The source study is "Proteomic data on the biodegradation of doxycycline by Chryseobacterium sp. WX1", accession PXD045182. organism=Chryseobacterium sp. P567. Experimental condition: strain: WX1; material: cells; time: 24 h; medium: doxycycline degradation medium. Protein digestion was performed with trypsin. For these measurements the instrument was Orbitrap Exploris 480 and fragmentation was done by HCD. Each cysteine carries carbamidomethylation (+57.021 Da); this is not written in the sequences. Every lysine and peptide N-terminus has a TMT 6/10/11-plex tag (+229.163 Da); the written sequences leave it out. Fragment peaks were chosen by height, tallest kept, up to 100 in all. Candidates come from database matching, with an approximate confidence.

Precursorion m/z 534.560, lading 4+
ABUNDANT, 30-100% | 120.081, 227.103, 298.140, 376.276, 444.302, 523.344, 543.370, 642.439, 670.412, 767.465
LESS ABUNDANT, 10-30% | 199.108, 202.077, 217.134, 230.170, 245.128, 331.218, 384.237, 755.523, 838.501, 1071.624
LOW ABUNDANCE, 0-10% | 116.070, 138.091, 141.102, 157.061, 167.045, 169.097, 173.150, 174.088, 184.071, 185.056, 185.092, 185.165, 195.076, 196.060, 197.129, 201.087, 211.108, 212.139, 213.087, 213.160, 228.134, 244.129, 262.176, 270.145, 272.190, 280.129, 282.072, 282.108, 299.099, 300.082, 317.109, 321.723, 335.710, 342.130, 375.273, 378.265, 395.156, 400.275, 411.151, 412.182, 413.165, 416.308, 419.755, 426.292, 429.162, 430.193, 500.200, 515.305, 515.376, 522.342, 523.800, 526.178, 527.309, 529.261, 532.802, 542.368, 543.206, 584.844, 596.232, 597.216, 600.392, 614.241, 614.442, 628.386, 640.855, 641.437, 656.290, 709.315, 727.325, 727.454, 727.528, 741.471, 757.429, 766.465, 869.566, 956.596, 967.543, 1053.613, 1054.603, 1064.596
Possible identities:
#1 TIVVINSDPEAPFFK - high
Mods: only the fixed ones | Chemical formula: C95[13C]8H161N19[15N]2O27 | Monoisotopic mass: 2134.2080 Da | Share of listed intensity explained: 87% | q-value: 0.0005 | Protein: Electron transfer flavoprotein subunit alpha/FixB family protein (EU348_02615, A0A411DIC8) | Position in protein: 275-289 | Order not fixed by the main ion series: none
Peak annotations:
376.276 y1
523.344 y2
262.176 y2^2
670.412 y3
335.710 y3^2
767.465 y4
384.237 y4^2
838.501 y5
419.755 y5^2
967.543 y6
1064.596 y7
532.802 y7^2
331.218 b1
444.302 b2
543.370 b3
642.439 b4
755.523 b5
869.566 b6
956.596 b7
1071.624 b8
523.800 y7-18^2
426.292 b2-18
1053.613 b8-18
1054.603 b8-17
416.308 a2
515.376 a3
614.442 a4
727.528 a5
141.102 AP-28 internal
169.097 AP internal
185.092 DP-28 internal
185.165 IV-28 internal
199.108 PE-28 internal
201.087 EA internal
213.087 DP internal
213.160 IV internal
217.134 PF-28 internal
227.103 PE internal
228.134 IN internal
245.128 PF internal
280.129 PEA-18 internal
298.140 PEA internal
299.099 NSD-18 internal
317.109 NSD internal
342.130 DPE internal
413.165 DPEA internal
429.162 SDPE internal
430.193 INSD internal
120.081 imm(F)
230.170 whole tag